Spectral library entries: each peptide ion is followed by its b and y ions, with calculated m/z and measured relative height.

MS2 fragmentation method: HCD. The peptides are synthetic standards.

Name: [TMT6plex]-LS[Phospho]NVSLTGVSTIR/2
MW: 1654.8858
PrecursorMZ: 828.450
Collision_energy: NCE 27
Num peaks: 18
175.119 97 y1
288.203 15 y2
343.254 86 b1
389.251 28 y3
476.283 59 y4
510.253 86 b2
575.351 10 y5
624.296 22 b3
632.373 47 y6
723.364 100 b4
733.420 53 y7
846.504 34 y8
923.480 12 b6
933.536 84 y9
1024.528 7 b7
1032.605 25 y10
1146.648 78 y11
1313.646 13 y12

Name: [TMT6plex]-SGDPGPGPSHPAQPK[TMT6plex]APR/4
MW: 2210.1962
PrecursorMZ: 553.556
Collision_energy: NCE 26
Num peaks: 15
410.914 2 y9+++
472.275 12 y11+++
489.251 52 b3
523.633 41 y13+++
542.641 6 y14+++
547.338 38 y8++
559.775 9 b10++
574.992 100 y15+++
615.867 6 y9++
643.325 19 b5
659.383 3 y10++
707.909 16 y11++
736.420 9 y12++
784.947 5 y13++
797.399 3 b7

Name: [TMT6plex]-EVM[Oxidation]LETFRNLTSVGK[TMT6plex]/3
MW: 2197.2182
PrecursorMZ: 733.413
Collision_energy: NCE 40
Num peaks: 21
359.213 100 b1
376.276 27 y1
433.297 84 y2
458.281 45 b2
532.366 30 y3
552.340 4 y8++
605.317 14 b3
619.398 53 y4
625.875 18 y9++
676.398 31 y10++
718.401 8 b4
720.445 51 y5
740.920 8 y11++
797.462 17 y12++
833.529 17 y6
847.443 10 b5
920.514 2 y14++
947.572 24 y7
1351.790 2 y10
1593.916 1 y12
1822.957 12 b14

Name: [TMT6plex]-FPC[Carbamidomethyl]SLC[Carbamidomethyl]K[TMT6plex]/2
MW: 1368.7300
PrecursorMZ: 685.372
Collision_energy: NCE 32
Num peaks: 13
376.276 16 y1
377.239 100 b1
448.730 2 y5++
474.291 2 b2
497.257 34 y6++
536.306 16 y2
634.322 3 b3
649.390 7 y3
721.354 5 b4
736.422 14 y4
834.438 4 b5
896.453 6 y5
993.506 98 y6

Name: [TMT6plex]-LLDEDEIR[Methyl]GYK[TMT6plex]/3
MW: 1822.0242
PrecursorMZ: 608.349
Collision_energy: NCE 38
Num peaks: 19
343.254 42 b1
376.276 28 y1
383.742 5 y4++
440.284 100 y5++
456.338 18 b2
504.806 61 y6++
539.339 16 y2
562.319 12 y7++
571.365 54 b3
596.361 83 y3
614.343 4 b8++
626.840 29 y8++
642.854 2 b9++
684.354 9 y9++
700.408 13 b4
740.896 19 y10++
815.435 56 b5
944.477 44 b6
1057.562 8 b7

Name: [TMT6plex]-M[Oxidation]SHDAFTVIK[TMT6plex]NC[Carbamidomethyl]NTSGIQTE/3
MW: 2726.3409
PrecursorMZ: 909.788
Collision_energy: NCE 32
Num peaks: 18
148.060 42 y1
249.108 67 y2
358.665 50 b4++
377.167 25 y3
394.184 58 b5++
467.718 42 b6++
518.242 50 b7++
567.776 17 b8++
601.297 17 b3
716.323 33 b4
735.352 17 y7
802.947 100 b10++
859.969 25 b11++
997.005 25 b13++
1047.529 17 b14++
1119.556 67 b16++
1134.545 17 b8
1176.098 33 b17++

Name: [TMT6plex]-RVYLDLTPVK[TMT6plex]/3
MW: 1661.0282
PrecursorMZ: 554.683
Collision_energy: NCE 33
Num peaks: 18
286.702 40 y3++
324.705 1 b3++
337.226 7 y4++
376.276 27 y1
381.247 2 b4++
438.761 100 b5++
475.344 15 y2
485.340 1 b2
495.303 26 b6++
545.827 65 b7++
572.397 91 y3
594.353 2 b8++
643.887 2 b9++
673.445 12 y4
786.529 13 y5
876.514 7 b5
989.598 5 b6
1090.646 8 b7

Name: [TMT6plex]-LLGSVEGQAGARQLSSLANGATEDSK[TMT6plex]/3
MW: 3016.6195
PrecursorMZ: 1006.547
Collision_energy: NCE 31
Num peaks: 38
343.254 37 b1
376.276 78 y1
456.338 24 b2
463.308 85 y2
513.360 7 b3
578.335 17 y3
600.392 7 b4
684.893 11 b12++
699.460 7 b5
805.465 7 b14++
808.425 13 y5
828.503 26 b6
879.462 4 y6
892.497 13 b16++
903.481 4 y15++
936.484 20 y7
949.039 11 b17++
967.511 7 y17++
984.557 63 b18++
1003.029 9 y18++
1013.583 9 b8
1041.579 15 b19++
1050.526 17 y8
1070.090 11 b20++
1084.620 9 b9
1095.569 48 y20++
1105.608 17 b21++
1121.564 15 y9
1156.132 9 b22++
1160.091 17 y21++
1209.625 11 y22++
1220.653 13 b23++
1253.141 9 y23++
1278.167 100 b24++
1281.651 50 y24++
1321.680 15 y11
1338.193 50 y25++
1408.712 11 y12